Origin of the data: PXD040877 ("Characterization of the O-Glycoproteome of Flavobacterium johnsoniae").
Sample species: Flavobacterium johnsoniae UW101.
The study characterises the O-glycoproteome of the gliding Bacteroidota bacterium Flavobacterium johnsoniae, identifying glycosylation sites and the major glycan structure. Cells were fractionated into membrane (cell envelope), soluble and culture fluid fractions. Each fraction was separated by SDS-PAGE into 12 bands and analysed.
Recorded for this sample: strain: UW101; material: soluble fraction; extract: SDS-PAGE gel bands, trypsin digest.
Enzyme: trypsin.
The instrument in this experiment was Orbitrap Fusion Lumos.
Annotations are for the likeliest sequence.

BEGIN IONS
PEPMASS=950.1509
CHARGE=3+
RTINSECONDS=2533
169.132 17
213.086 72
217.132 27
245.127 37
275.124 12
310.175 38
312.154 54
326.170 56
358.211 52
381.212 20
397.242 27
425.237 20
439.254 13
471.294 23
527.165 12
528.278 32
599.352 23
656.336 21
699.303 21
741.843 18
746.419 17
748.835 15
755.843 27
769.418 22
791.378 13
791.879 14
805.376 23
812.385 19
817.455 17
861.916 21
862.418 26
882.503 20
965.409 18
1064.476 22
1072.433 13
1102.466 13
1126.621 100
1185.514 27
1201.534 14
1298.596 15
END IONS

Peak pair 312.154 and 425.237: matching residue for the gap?
Difference 113.083, in line with leucine or isoleucine (L/I) (residue mass 113.084).

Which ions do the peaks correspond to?
310.175 y(2), 381.212 y(3), 528.278 y(4), 656.336 y(5), 769.418 y(6), 882.503 y(7), 1126.621 y(9), 312.154 b(3), 425.237 b(4), 812.385 b(7), 1064.476 b(9), 1201.534 b(10), 748.835 b(13)(2+), 805.376 b(14)(2+), 861.916 b(15)(2+), 169.132 a(2), 397.242 a(4), 213.086 internal PD, 217.132 internal PF-CO, 245.127 internal PF, 275.124 internal HH, 326.170 internal PDI, 358.211 internal IPF, 439.254 internal PDII, 471.294 internal LIPF, 527.165 internal NC[Carbamidomethyl]HD, 599.352 internal PFLLQ, 746.419 internal PFLLQF, 862.418 b(15)(2+) M+1

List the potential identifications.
{"VPDIINC[Carbamidomethyl]HDHHTGLIPFLLQFAYK": "confident, 99%"}

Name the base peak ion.
The ion at m/z 1126.621 is y(9), corresponding to the last 9 residues (PFLLQFAYK), charge 1+.

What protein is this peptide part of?
Glycogen synthase (glgA, A5FG96), residues 126 to 149.

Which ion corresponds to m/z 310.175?
m/z: 310.175 | Ion: y(2) | Description: the last 2 residues (YK), charge 1+

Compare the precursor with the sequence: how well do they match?
That is an error of -7.8 ppm, since the calculated m/z is 950.1583.